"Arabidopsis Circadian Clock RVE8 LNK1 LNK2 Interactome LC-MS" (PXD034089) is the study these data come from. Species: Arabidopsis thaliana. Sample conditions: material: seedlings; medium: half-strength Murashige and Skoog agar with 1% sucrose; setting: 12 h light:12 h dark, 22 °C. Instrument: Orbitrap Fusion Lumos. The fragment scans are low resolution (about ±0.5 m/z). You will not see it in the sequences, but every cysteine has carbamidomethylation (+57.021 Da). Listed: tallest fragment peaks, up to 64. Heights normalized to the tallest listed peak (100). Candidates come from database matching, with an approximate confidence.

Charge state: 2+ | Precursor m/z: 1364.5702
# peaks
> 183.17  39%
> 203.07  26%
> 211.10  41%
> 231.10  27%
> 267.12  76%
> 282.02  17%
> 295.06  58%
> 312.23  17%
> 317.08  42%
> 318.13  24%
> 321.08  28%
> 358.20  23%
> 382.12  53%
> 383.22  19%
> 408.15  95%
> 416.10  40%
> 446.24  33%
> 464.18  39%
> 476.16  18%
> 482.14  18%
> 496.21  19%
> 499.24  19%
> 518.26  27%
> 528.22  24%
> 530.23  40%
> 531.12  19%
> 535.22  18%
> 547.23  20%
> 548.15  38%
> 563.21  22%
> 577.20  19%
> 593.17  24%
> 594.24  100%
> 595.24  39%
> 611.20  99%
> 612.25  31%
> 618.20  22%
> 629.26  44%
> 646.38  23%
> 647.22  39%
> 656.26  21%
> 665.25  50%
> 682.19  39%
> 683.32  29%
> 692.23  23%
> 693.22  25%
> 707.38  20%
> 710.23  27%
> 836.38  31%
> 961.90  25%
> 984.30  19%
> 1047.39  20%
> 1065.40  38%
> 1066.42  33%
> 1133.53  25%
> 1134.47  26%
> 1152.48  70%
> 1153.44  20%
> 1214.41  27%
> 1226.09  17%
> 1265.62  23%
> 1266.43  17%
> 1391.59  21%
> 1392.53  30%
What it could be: {"M[+15.9949]FSNDVPIFGDGS[+79.9663]LSGGDELWSSSK": "98%"}
Monoisotopic mass: 2727.1411 Da
Backbone bonds with an ion: 14 of 24
Order not fixed by the main ion series: M1-F2, I8-S13, G16-D18, S23-K25
Peak assignments: 267.12 = a2 | 295.06 = b2 | 321.08 = y3 | 382.12 = b3 | 383.22 = b3 isotope | 408.15 = y4 | 496.21 = b4 | 577.20 = y5-NH3 | 593.17 = b5-H2O | 594.24 = y5 | 595.24 = y5 isotope | 611.20 = b5 | 612.25 = b5 isotope | 692.23 = b6-H2O | 693.22 = b6-NH3 | 707.38 = y6 | 710.23 = b6 | 836.38 = y7 | 961.90 = y18++ | 1047.39 = y10-H2O | 1065.40 = y10 | 1134.47 = y11-H2O | 1152.48 = y11 | 1153.44 = y11 isotope | 1265.62 = y12 | 1266.43 = y12 isotope | 1391.59 = y14-H3PO4